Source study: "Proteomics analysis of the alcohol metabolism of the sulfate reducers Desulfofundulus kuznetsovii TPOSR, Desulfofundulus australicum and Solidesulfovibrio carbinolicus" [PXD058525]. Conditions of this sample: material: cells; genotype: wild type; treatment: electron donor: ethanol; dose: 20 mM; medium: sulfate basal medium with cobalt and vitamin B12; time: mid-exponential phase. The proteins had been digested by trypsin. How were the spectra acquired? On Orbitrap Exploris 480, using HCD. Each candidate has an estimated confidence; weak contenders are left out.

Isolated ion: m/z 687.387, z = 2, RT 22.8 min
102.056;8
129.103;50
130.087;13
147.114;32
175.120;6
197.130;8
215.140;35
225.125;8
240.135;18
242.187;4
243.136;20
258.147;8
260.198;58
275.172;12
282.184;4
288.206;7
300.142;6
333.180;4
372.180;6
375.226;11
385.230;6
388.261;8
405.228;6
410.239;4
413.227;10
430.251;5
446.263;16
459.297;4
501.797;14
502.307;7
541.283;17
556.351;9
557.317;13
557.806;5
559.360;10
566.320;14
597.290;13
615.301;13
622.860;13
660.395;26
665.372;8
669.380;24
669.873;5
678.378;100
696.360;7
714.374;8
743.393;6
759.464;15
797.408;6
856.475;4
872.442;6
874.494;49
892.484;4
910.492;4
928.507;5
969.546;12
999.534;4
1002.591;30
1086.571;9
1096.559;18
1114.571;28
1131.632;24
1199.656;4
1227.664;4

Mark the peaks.
ion	m/z
y1 +K	147.114
y2 +L	260.198
y3 +D	375.226
y4 +A	446.263
y6 +TL	660.395
y7 +V	759.464
y8 +D	874.494
y9 +K	1002.591
y9(2+)	501.797
y10 +E	1131.632
y10(2+)	566.320
y11(2+) +L	622.860
b2 +EL	243.136
b3 +E	372.180
b5 +KD	615.301
b6 +V	714.374
b8 +TL	928.507
b9 +A	999.534
b10 +D	1114.571
b11 +L	1227.664
y1-H2O	129.103
y1-NH3	130.087
y2-H2O	242.187
y8-H2O	856.475
y10-H2O(2+)	557.317
y10-NH3(2+)	557.806
b2-H2O	225.125
b5-H2O	597.290
b6-H2O	696.360
b7-H2O	797.408
b8-H2O	910.492
b10-H2O	1096.559
a1	102.056
a2	215.140
a10	1086.571
a11	1199.656
p-H2O(2+)	678.378
internal EK-H2O	240.135
internal EK	258.147

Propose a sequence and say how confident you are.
{"ELEKDVTLADLK": "confident, 99%"}

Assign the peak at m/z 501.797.
Identity of m/z 501.797: y9(2+) - the last 9 residues (KDVTLADLK), charge 2+.

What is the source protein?
Homocysteine biosynthesis enzyme sulfur-incorporation domain-containing protein (C3Y92_19940, A0A4P6HRB6, Solidesulfovibrio carbinolicus), residues 147 to 158.

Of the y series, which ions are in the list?
y1, y2, y3, y4, y6, y7, y8, y9, y10 and y11.

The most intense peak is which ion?
The ion at m/z 678.378 is p-H2O(2+), corresponding to the whole peptide after loss of water.